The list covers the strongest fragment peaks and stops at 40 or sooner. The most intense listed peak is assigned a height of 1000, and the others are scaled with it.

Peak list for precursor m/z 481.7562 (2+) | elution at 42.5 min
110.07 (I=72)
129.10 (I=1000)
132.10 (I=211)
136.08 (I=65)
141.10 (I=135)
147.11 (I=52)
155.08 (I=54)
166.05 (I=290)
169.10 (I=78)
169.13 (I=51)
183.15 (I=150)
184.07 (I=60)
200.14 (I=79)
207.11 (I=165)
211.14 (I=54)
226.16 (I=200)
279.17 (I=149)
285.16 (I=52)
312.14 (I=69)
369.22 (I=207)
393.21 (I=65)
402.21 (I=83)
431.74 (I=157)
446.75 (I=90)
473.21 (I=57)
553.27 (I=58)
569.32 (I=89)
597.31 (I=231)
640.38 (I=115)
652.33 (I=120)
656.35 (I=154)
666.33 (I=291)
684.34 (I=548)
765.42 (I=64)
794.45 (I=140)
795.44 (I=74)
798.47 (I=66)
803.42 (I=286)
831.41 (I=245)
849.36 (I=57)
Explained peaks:
m/z 132.10: y1 +L
m/z 279.17: y2 +F
m/z 597.31: b6
m/z 684.34: b7 +S
m/z 831.41: b8 +F
m/z 666.33: b7-18
m/z 569.32: a6
m/z 656.35: a7
m/z 803.42: a8
Best candidate: SPRQGASFL (0.90)
Mods: none
Calculated mass: 961.4981 Da
Error: -0.3 ppm
Bonds covered: 3 of 8
Source protein: Myosin-14 (MYH14, Q7Z406)
Taxon: Homo sapiens
Observed mass: 961.498 Da

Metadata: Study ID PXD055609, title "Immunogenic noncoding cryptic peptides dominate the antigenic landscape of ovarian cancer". Biological source: Homo sapiens. The experiment did not involve protease digestion of the sample. The instrument was Orbitrap Eclipse, and the fragmentation method was HCD.